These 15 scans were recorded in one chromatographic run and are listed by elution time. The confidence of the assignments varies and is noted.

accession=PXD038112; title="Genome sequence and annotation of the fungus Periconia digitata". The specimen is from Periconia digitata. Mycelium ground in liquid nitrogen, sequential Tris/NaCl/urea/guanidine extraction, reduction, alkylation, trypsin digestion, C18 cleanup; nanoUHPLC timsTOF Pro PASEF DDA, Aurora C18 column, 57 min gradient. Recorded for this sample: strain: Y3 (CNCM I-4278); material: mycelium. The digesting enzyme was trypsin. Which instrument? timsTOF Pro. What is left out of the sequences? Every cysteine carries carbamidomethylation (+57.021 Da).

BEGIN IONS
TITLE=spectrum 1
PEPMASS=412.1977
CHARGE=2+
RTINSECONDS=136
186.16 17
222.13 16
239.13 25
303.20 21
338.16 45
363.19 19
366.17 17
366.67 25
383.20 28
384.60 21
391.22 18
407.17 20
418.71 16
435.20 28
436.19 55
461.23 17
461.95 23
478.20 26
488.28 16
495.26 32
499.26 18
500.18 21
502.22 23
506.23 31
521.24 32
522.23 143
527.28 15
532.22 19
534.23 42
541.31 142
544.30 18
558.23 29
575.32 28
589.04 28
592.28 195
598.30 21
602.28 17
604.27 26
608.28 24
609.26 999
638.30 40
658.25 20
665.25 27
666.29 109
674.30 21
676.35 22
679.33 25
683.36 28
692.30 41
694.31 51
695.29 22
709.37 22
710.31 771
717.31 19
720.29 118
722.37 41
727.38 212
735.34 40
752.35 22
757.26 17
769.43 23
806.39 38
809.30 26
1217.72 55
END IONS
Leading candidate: LTSSEMR
How sure: 70%
Other possibilities: none found
Labelled peaks: 435.20 (y3); 522.23 (y4); 609.26 (y5); 692.30 (y6-H2O); 710.31 (y6)

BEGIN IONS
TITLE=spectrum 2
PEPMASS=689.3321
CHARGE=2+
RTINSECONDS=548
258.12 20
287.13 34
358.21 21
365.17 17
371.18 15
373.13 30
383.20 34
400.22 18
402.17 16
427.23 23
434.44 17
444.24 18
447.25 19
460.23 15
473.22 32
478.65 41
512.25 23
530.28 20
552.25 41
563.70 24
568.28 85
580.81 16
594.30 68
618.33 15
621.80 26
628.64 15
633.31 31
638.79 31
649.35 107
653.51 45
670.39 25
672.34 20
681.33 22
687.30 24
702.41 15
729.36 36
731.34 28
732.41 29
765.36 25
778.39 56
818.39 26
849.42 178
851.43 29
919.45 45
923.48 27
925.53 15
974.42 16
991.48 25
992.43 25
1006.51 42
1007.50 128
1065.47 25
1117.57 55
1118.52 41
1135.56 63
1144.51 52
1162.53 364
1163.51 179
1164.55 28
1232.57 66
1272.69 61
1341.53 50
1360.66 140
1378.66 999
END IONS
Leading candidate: LEQSAAETTAQTK
How sure: 85%
Other possibilities: none found
PTMs: none
Intensity explained: 19%
Labelled peaks: 358.21 (y3-H2O); 371.18 (b3); 447.25 (y4); 530.28 (y5-H2O); 568.28 (y11²⁺); 649.35 (y6); 778.39 (y7); 849.42 (y8); 1007.50 (y10); 1118.52 (y11-NH3); 1135.56 (y11)

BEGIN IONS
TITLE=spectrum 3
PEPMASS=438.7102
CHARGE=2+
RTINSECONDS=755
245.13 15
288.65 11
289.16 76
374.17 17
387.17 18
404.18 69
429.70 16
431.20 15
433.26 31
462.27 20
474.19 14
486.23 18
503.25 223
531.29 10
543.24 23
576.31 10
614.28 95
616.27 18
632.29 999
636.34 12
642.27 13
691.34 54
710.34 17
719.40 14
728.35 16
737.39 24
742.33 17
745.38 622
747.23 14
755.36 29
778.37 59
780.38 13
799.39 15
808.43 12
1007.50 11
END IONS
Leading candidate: unidentified

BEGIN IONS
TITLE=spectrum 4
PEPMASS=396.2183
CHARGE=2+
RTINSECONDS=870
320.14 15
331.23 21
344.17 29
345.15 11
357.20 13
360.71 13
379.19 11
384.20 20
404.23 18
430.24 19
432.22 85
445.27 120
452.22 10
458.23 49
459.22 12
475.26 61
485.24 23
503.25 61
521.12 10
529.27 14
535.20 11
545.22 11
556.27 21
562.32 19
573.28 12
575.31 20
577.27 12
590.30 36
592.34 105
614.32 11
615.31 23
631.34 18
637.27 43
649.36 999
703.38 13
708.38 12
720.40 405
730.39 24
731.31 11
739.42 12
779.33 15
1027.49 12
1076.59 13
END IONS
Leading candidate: AAGFNLAK
How sure: 95%
Other possibilities: none found
PTMs: none
Intensity explained: 71%
Labelled peaks: 331.23 (y3); 432.22 (int. GFNL); 445.27 (y4); 575.31 (y5-NH3); 592.34 (y5); 649.36 (y6); 703.38 (y7-NH3); 720.40 (y7)

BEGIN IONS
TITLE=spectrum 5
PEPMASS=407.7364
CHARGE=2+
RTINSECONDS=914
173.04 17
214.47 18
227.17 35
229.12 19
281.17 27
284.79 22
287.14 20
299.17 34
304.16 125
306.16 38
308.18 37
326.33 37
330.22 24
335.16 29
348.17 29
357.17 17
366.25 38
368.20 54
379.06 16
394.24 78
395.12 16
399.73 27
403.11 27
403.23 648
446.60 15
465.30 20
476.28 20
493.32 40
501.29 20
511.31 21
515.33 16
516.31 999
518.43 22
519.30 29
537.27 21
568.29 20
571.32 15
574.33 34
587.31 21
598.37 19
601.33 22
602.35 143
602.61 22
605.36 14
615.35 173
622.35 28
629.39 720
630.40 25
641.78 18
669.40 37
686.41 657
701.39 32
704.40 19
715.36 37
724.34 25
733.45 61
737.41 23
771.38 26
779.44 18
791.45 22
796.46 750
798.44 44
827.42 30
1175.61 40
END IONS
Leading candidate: QGLLVER
How sure: 90%
Other possibilities: none found
PTMs: none
Intensity explained: 59%
Labelled peaks: 287.14 (y2-NH3); 299.17 (b3); 304.16 (y2); 394.24 (b4-H2O); 403.23 (y3); 511.31 (b5); 516.31 (y4); 622.35 (b6-H2O); 629.39 (y5); 669.40 (y6-NH3); 686.41 (y6)

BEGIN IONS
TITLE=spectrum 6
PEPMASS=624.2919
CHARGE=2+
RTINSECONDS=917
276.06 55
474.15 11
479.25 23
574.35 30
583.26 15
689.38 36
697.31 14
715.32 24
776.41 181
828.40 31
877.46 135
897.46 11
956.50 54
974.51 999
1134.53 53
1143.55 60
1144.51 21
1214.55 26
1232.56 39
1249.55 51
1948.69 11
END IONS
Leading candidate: no confident match

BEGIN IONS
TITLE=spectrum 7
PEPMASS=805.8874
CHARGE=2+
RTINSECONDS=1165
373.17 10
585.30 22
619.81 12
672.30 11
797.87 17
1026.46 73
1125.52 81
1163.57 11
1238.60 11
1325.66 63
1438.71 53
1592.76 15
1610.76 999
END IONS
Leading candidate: no peptide assigned

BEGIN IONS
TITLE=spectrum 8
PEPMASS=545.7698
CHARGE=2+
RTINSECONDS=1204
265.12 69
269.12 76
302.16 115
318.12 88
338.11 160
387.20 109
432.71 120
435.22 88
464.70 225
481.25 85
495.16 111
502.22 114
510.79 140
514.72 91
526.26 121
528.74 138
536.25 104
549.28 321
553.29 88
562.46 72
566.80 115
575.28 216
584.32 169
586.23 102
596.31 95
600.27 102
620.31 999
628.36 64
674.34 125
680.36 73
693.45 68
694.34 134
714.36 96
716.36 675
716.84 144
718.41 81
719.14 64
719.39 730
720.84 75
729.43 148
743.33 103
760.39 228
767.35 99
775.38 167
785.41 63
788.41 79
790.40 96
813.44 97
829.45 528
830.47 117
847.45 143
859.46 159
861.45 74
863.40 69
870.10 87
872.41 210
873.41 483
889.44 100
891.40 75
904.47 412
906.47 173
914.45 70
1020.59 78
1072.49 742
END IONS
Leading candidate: WGQVATLCR
How sure: 95%
Other possibilities: none found
PTMs: only the fixed ones
Intensity explained: 29%
Labelled peaks: 318.12 (y2-NH3); 549.28 (y4); 620.31 (y5); 719.39 (y6); 829.45 (y7-H2O); 847.45 (y7); 904.47 (y8)

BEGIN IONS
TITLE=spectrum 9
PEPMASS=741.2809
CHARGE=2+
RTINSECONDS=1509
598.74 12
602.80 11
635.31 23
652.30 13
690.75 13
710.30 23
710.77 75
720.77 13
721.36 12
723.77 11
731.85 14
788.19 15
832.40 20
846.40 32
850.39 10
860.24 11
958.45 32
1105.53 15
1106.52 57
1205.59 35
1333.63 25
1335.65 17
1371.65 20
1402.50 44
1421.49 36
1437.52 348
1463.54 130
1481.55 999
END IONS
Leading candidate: unknown

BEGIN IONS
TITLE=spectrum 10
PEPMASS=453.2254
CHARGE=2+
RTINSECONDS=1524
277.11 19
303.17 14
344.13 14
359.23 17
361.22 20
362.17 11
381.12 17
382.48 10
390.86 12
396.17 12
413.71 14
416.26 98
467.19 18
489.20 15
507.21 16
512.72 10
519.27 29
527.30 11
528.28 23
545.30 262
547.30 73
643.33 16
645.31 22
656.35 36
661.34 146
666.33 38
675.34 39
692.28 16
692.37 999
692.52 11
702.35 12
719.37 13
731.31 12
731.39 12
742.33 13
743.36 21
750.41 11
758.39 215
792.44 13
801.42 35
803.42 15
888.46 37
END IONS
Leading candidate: none found

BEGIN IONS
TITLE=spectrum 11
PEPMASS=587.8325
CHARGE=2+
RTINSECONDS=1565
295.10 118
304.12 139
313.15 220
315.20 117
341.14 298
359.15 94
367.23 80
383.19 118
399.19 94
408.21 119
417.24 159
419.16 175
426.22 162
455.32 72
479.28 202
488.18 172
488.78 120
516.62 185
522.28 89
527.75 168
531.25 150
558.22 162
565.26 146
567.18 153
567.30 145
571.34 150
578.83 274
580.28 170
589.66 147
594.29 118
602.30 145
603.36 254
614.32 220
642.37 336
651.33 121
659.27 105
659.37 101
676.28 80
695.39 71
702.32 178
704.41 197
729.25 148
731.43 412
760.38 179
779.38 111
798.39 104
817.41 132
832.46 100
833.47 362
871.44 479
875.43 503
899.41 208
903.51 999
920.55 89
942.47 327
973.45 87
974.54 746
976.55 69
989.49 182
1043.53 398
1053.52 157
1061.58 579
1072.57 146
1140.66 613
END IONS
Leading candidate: LSAATAELSALK
How sure: 85%
Other possibilities: none found
PTMs: none
Intensity explained: 26%
Labelled peaks: 522.28 (y11-H2O²⁺); 578.83 (parent-H2O²⁺); 642.37 (y6-H2O); 731.43 (y7); 832.46 (y8); 903.51 (y9); 974.54 (y10); 1061.58 (y11)

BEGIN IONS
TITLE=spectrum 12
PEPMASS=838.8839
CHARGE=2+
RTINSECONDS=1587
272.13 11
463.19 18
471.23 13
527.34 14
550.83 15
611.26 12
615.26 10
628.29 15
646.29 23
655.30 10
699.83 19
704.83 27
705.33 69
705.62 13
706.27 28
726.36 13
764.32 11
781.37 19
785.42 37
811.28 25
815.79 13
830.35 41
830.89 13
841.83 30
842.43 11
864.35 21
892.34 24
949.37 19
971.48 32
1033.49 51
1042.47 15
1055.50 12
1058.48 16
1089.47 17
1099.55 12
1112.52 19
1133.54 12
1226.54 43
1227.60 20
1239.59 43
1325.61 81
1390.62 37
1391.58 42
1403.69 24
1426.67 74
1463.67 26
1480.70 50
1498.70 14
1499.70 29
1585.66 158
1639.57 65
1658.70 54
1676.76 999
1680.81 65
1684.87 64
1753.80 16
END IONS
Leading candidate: SPDYDQWGSNPALAR
How sure: 65%
Other possibilities: none found
Labelled peaks: 527.34 (y5); 706.27 (b6); 785.42 (y8); 864.35 (a7); 892.34 (b7); 949.37 (b8); 1099.55 (y10); 1676.76 (parent)

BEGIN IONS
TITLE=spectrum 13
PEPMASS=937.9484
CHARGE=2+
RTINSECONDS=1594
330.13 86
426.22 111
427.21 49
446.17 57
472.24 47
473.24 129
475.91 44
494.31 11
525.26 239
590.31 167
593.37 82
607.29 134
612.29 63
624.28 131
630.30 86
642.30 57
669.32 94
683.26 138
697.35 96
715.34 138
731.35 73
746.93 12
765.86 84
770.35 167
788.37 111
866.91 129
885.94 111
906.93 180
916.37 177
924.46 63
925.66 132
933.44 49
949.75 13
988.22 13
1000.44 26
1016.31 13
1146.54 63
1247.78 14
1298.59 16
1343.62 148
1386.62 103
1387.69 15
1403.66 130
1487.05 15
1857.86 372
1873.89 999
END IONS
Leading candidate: no reliable match

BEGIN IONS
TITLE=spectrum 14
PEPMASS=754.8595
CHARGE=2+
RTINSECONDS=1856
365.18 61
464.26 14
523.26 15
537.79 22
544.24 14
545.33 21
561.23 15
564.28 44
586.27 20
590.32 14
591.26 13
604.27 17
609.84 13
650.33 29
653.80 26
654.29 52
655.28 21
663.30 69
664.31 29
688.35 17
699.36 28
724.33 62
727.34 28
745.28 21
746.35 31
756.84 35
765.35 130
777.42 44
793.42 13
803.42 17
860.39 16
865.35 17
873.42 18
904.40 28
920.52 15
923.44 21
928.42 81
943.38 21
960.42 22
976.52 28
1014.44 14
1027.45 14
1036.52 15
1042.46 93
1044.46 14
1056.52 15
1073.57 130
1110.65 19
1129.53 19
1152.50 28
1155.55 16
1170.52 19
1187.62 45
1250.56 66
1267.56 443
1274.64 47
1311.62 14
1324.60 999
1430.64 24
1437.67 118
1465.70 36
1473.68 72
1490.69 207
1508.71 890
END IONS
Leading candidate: YASNPAQLNIFDR
How sure: 75%
Other possibilities: none found
Labelled peaks: 586.27 (b6-H2O); 604.27 (b6); 746.35 (parent-NH3²⁺); 777.42 (y6); 976.52 (y8); 1073.57 (y9); 1187.62 (y10); 1274.64 (y11)

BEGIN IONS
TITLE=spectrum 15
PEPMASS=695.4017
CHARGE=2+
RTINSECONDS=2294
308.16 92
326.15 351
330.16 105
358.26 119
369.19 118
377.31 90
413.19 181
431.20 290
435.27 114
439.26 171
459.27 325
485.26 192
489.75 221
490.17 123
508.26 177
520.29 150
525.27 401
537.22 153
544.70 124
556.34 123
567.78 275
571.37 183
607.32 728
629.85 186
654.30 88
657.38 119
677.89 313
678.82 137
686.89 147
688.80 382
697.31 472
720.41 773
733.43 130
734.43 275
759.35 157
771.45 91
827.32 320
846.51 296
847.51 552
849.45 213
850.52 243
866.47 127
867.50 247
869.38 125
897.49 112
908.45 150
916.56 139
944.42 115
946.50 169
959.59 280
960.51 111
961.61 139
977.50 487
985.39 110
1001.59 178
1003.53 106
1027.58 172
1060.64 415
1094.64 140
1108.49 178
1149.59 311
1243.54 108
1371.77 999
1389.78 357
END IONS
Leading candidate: LSETILTQILMK
How sure: 75%
Other possibilities: none found
Labelled peaks: 330.16 (b3); 629.85 (y11-H2O²⁺); 657.38 (b6); 686.89 (parent-NH3²⁺); 733.43 (y6); 846.51 (y7); 959.59 (y8); 1060.64 (y9); 1094.64 (b10-H2O)